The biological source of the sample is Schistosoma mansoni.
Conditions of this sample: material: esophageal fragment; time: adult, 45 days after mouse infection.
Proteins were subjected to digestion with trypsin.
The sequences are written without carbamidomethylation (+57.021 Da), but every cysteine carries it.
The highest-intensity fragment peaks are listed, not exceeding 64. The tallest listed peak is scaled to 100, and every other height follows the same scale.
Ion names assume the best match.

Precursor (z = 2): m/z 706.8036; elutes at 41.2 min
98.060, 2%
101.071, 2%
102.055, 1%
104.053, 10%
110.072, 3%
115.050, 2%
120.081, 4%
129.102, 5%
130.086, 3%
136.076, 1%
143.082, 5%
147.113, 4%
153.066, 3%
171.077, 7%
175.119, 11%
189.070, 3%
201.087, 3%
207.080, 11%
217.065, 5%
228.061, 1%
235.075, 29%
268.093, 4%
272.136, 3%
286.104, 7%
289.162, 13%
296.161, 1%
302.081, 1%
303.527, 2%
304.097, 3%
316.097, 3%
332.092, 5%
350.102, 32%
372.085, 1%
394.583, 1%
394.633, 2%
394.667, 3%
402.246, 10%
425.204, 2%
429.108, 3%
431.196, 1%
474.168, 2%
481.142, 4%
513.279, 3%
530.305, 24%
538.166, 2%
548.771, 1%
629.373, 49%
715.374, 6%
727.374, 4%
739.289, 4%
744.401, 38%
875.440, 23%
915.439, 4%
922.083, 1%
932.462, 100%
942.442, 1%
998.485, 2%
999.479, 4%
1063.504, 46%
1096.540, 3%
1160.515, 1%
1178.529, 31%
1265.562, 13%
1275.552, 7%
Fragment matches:
101.071: imm. Q
104.053: imm. M
171.077: b2-CH4SO
175.119: y1
189.070: int. MG
207.080: a2
217.065: b2-H2O
235.075: b2
272.136: y2-NH3
286.104: b3-CH4SO
289.162: y2
304.097: int. DMG
332.092: b3-H2O
350.102: b3
402.246: y3
474.168: b5-CH4SO
481.142: b4
513.279: y4-NH3
530.305: y4
538.166: b5
629.373: y5
727.374: y6-NH3
744.401: y6
875.440: y7
915.439: y8-NH3
932.462: y8
1063.504: y9
1160.515: y10-H2O
1178.529: y10
1265.562: y11
What it could be: {"M(+15.99)SDMGMDVQINR": 0.99}
Mods: oxidation on M1; Mass error: +2.3 ppm; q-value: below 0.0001